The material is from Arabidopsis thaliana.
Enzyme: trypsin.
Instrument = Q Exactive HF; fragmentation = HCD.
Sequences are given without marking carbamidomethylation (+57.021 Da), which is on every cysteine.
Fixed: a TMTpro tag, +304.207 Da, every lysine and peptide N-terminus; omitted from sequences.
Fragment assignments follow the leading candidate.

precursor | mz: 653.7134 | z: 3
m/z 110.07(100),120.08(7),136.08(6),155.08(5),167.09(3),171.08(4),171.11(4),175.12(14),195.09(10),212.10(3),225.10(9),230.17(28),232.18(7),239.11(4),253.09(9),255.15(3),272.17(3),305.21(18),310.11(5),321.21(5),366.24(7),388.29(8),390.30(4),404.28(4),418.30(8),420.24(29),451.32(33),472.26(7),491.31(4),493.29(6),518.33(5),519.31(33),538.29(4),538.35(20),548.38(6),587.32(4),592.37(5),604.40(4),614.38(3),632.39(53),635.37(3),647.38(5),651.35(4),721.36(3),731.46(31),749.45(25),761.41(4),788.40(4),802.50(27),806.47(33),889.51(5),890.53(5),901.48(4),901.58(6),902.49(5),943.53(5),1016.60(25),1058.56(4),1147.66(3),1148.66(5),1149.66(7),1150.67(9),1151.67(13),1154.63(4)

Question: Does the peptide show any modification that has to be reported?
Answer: No modifications to list.

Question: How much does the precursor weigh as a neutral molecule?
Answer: The expression (m/z − 1.00728) × 3 evaluates to 1958.118 Da.

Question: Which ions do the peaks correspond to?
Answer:
- 451.32: y1 +K
- 538.35: y2 +S
- 749.45: y4 +PN
- 806.47: y5 +G
- 943.53: y6 +H
- 1058.56: y7 +D
- 420.24: b1 +D
- 519.31: b2 +V
- 632.39: b3 +I
- 731.46: b4 +V
- 802.50: b5 +A
- 1016.60: b7 +VD
- 635.37: y3-17
- 614.38: b3-18
- 491.31: a2
- 604.40: a3
- 155.08: GP internal
- 167.09: HG-28 internal
- 171.11: VA internal
- 195.09: HG internal
- 212.10: PN internal
- 225.10: DH-28 internal
- 253.09: DH internal
- 310.11: DHG internal
- 110.07: imm H
- 305.21: cleaved tag

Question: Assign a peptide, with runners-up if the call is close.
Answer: {"DVIVAVDHGPNSK": "99%"}